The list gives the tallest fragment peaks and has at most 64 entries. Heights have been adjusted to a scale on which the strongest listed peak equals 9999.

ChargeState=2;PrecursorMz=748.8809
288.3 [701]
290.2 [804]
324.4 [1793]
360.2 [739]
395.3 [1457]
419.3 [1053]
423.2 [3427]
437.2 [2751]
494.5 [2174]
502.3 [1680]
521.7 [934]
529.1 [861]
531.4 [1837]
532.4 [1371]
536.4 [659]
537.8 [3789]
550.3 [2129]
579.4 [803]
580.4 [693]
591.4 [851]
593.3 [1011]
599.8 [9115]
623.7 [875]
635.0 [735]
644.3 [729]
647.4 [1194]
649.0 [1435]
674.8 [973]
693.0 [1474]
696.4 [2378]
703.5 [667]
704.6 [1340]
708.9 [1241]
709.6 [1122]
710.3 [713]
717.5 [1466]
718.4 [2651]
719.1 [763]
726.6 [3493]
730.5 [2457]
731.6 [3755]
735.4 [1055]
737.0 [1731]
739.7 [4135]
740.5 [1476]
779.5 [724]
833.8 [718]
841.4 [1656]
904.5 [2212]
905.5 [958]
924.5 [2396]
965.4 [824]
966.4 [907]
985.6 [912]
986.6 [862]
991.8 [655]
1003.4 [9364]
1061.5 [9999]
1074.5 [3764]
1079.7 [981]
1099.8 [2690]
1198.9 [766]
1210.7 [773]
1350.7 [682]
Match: [Ammonia-loss]-QVLVAPGNAGTAC[Carbamidomethyl]AGK
Posterior probability: 99%
Mods: ammonia loss on the N-terminus and carbamidomethylation on C13 | Calculated mass: 1495.7453 Da | Error: +1.3 ppm | Explained intensity: 33% | Cleavages seen: 7 of 15 | From protein: Trifunctional purine biosynthetic protein adenosine-3 (Gart, Q64737) | Protein's organism: Mus musculus | Measured neutral mass: 1495.747 Da | Stretches of unproven order: Q1-L3, G7-N8, A9-T11, A12-G15
Ions assigned:
  735.4 y8
  1003.4 y11
  502.3 y11++
  1074.5 y12
  537.8 y12++
  324.4 b3
  423.2 b4
  494.5 b5
  591.4 b6
  991.8 b11
  1350.7 b15
  647.4 y7-NH3
  718.4 y8-NH3
  635.0 y14-H2O++
  395.3 a4
  739.7 prec-H2O++

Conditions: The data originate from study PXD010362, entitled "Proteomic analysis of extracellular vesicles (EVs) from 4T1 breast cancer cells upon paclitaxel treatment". In terms of species, the sample is from Mus musculus. Recorded for this sample: strain: 4T1; material: extracellular vesicles; treatment: vehicle (cremophor); time: 72 h; medium: EV-depleted medium with 5% FBS. The measurements were made on LTQ Orbitrap Elite. Expect fragment mass errors of up to 0.5 m/z.